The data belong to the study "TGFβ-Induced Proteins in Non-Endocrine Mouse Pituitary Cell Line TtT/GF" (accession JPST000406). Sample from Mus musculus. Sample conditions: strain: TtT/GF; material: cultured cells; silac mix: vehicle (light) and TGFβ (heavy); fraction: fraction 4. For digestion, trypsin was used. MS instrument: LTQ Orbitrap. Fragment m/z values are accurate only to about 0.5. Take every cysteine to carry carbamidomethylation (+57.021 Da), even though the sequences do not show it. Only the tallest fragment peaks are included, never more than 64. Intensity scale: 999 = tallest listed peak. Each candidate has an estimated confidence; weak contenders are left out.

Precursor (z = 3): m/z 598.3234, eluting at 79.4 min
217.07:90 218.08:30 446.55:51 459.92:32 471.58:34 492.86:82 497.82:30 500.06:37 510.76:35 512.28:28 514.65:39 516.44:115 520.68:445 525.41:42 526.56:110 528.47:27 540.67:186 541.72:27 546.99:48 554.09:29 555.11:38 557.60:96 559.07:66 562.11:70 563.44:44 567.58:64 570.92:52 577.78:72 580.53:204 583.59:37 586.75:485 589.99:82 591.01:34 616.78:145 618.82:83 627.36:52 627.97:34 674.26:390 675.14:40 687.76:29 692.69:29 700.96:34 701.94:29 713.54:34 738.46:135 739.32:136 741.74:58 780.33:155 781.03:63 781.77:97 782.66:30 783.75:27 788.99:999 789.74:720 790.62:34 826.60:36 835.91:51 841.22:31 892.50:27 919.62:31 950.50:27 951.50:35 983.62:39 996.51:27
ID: SETEDSILHQLFIVR(+6.02) (prob. 0.99)
Elemental formula: C73[13C]6H127N21O26; Precursor error: +1.2 ppm; Bond coverage: 10 of 14; Residues the ladder does not order: S1-E2, S6-I7, I13-R15
Fragment matches: 217.07 [b2] | 459.92 [y7 2+] | 492.86 [y12 3+] | 516.44 [y8 2+] | 526.56 [y13 3+] | 562.11 [b5] | 570.92 [b10 2+] | 616.78 [y10 2+] | 627.36 [b11 2+] | 674.26 [y11 2+] | 700.96 [b12 2+] | 738.46 [y12 2+] | 780.33 [y13-H2O 2+ or y13-NH3 2+] | 781.77 [y6] | 782.66 [y6 isotope] | 788.99 [y13 2+]